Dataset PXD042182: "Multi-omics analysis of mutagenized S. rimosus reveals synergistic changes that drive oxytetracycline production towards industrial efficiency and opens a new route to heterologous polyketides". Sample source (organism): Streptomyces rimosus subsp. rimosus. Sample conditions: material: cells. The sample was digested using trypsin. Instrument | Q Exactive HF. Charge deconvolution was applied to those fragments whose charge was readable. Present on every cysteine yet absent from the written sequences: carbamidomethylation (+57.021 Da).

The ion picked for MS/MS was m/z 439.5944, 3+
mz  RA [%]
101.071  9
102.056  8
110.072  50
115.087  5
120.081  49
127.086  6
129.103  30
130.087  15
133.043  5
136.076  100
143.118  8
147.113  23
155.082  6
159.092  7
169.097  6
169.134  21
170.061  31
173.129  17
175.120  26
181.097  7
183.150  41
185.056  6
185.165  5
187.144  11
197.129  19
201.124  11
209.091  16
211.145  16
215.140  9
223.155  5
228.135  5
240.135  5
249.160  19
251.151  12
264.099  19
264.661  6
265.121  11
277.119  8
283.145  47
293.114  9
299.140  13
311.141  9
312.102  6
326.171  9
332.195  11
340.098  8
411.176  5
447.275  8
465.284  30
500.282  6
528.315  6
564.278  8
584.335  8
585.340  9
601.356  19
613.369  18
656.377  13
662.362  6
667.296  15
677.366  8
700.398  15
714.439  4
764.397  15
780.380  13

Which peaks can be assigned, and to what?
y1 147.113, y4 332.195, y6 528.315, y6^2 264.661, y7 585.340, y8 656.377, b2 251.151, b4 465.284, y1-H2O 129.103, y1-NH3 130.087, b4-H2O 447.275, b7-H2O 714.439, a2 223.155, imm. H 110.072

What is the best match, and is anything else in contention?
HLTLPVAGPVGAGK, very high

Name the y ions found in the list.
y1, y4, y6, y7 and y8.

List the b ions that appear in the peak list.
b2 and b4.